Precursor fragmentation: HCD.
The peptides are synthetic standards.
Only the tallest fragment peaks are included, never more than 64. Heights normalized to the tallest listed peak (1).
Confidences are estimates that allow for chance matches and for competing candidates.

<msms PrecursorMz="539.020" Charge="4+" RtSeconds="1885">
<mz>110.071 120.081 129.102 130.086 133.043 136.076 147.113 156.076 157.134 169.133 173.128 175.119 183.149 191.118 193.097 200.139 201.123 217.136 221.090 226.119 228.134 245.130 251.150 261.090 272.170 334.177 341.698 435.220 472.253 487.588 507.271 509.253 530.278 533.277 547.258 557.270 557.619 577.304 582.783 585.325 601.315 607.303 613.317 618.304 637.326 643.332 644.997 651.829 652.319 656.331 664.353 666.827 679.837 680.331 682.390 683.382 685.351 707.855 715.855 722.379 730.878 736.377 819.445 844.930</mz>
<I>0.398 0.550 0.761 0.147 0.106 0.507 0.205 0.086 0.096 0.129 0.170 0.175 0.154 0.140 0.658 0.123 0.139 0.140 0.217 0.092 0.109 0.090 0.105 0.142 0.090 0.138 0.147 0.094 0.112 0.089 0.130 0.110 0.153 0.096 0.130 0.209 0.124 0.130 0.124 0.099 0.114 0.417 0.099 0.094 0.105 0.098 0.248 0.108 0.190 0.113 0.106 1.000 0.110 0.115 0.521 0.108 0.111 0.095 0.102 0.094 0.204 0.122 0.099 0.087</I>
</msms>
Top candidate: GYLMEVKPANAC[+57.0215]HPIEAPR 99%
Molecular formula: C94H149N27O27S2; Calculated mass: 2152.0558 Da; Intensity explained: 49%; Bonds covered: 12 of 18; Neutral mass: 2152.051 Da
Matched peaks: 666.827 [y(12)++], 193.097 [a(2)+], 682.390 [y(6)+], 136.076 [immonium Y], 607.303 [y(16)+++], 110.071 [immonium H], 644.997 [y(17)+++], 221.090 [b(2)+], 730.878 [y(13)++], 175.119 [y(1)+], 341.698 [y(6)++], 261.090 [int(ME)], 217.136 [int(LM-CO)], 334.177 [b(3)+], 582.783 [y(10)++], 472.253 [y(4)+], 133.043 [immonium C(cam)], 819.445 [y(7)+], 618.304 [y(11)++], 272.170 [y(2)+], 245.130 [int(LM)], 487.588 [y(13)+++], 844.930 [y(15)++]